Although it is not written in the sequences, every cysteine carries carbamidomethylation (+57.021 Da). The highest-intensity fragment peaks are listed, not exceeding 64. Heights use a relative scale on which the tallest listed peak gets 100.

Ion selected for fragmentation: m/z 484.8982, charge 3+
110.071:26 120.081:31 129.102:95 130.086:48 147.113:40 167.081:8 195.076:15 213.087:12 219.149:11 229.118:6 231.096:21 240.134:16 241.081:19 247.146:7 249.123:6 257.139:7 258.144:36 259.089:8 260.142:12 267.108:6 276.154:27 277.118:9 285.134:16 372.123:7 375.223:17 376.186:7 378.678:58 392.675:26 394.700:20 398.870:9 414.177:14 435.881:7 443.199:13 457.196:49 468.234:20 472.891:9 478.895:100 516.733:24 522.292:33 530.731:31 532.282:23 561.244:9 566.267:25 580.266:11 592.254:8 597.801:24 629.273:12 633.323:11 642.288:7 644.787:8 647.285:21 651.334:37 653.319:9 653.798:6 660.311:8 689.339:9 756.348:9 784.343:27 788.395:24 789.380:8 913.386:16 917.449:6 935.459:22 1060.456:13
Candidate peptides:
1. EEMKFHEFVEK (confidence 99%)
Chemical formula: C66H97N15O20S; Monoisotopic mass: 1451.6755 Da; Precursor error: -1.9 ppm; From protein: Hypoxia-inducible factor 1-alpha inhibitor (HIF1AN, Q9NWT6); Protein positions: 121-131; Species: Homo sapiens; Observed mass: 1451.673 Da; Stretches of unproven order: none
Identified fragments: 147.11 = y1, 276.15 = y2, 375.22 = y3, 522.29 = y4, 651.33 = y5, 788.40 = y6, 394.70 = y6++, 935.46 = y7, 468.23 = y7++, 532.28 = y8++, 597.80 = y9++, 398.87 = y9+++, 259.09 = b2, 129.10 = y1-H2O, 130.09 = y1-NH3, 258.14 = y2-H2O, 633.32 = y5-H2O, 917.45 = y7-H2O, 653.32 = y10-H2O++, 241.08 = b2-H2O, 372.12 = b3-H2O, 647.29 = b5-H2O, 784.34 = b6-H2O, 392.68 = b6-H2O++, 913.39 = b7-H2O, 457.20 = b7-H2O++, 1060.46 = b8-H2O, 530.73 = b8-H2O++, 580.27 = b9-H2O++, 644.79 = b10-H2O++, 231.10 = a2, 478.90 = precursor-H2O+++, 229.12 = int VE, 249.12 = int EF-CO, 257.14 = int FH-CO, 260.14 = int MK, 267.11 = int HE, 277.12 = int EF, 285.13 = int FH, 376.19 = int EFV, 414.18 = int FHE, 561.24 = int FHEF, 110.07 = imm(H), 120.08 = imm(F)

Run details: Origin (species): Homo sapiens. Digestion was done with trypsin. Spectra were acquired by HCD fragmentation.